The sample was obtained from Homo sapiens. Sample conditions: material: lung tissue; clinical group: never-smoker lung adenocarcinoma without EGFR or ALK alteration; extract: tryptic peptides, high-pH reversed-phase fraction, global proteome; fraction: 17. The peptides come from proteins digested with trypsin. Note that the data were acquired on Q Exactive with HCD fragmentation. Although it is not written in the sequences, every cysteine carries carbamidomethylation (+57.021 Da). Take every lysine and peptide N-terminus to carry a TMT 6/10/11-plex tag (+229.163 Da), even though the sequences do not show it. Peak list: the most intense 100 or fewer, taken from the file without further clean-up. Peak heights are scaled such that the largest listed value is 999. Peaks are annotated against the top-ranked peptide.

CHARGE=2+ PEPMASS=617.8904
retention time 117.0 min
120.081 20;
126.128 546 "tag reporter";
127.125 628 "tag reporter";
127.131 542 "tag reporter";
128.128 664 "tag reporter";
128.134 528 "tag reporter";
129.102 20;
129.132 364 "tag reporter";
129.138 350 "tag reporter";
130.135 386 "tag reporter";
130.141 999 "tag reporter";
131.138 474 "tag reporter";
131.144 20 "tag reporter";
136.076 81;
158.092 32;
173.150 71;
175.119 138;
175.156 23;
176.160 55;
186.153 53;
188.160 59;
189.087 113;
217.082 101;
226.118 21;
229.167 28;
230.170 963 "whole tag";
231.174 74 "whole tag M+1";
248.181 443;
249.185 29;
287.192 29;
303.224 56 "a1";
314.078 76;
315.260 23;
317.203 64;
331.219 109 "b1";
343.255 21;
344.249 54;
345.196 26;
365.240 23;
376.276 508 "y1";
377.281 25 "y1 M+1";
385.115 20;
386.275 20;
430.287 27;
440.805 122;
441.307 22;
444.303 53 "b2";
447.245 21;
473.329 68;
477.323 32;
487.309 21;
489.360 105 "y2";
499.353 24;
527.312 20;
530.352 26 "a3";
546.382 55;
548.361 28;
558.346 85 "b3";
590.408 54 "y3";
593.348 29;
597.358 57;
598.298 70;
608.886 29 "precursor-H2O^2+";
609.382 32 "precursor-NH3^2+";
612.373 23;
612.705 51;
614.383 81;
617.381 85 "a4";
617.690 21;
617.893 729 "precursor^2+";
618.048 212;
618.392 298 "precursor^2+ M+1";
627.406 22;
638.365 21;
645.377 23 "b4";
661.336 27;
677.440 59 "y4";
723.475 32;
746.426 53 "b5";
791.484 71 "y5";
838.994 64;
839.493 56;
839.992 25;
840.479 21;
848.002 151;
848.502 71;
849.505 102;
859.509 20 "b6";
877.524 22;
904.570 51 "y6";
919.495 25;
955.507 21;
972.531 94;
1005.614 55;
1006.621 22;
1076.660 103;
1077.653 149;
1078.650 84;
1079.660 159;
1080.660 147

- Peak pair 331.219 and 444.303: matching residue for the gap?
  The separation is 113.084, consistent with leucine or isoleucine (L/I) at residue mass 113.084.

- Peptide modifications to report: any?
  No, nothing to report.

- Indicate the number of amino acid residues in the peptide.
  It contains 7 residues.

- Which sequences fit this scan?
  TLNSTLK, 99%

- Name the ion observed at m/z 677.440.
  m/z 677.440 is identified as y4, representing the last 4 residues (STLK), charge 1+.